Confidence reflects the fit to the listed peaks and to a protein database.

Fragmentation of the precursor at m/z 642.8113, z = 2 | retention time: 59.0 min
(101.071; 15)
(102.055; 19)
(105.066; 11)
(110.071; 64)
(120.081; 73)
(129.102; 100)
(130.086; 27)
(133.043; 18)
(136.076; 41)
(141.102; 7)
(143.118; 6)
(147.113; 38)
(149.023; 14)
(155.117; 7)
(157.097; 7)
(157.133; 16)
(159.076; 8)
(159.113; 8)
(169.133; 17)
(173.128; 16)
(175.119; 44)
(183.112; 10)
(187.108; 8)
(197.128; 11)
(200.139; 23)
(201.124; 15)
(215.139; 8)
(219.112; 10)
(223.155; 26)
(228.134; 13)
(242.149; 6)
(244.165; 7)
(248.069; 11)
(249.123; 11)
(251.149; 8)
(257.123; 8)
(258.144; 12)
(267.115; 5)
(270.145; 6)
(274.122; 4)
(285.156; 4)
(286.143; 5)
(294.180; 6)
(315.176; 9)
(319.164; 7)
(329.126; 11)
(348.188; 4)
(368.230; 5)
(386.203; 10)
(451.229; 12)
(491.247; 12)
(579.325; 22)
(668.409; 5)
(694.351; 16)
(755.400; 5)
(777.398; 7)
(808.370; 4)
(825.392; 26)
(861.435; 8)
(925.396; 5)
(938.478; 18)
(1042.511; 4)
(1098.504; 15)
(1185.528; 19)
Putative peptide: VSC(cam)LMDKFER
Confidence: good
Mods: carbamidomethylation on C3 | Mass error: +6.1 ppm | Explained intensity: 31% | Backbone bonds with an ion: 8 of 9 | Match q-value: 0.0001 | Protein: Vacuolar assembly/sorting protein D1D2-like protein (Q15EU1) | Species: Schistosoma mansoni | Observed mass: 1283.608 Da | Residues the ladder does not order: F8-E9
Matched peaks:
| m/z | ion |
|---|---|
| 120.081 | imm F |
| 175.119 | y1+ |
| 825.392 | y6+ |
| 579.325 | y4+ |
| 102.055 | imm E |
| 1185.528 | y9+ |
| 133.043 | imm C(cam) |
| 938.478 | y7+ |
| 694.351 | y5+ |
| 1098.504 | y8+ |
| 451.229 | y3+ |
| 329.126 | b3-H2O+ |
| 159.113 | a2+ |
| 187.108 | b2+ |
| 808.370 | y6-NH3+ |

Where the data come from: Sample: Schistosoma mansoni. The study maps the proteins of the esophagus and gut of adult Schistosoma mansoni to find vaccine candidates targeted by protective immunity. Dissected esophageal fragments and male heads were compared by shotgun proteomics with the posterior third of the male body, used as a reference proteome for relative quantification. Sample conditions: material: male head; time: adult, 45 days after mouse infection; sex: male. Proteins were subjected to digestion with trypsin.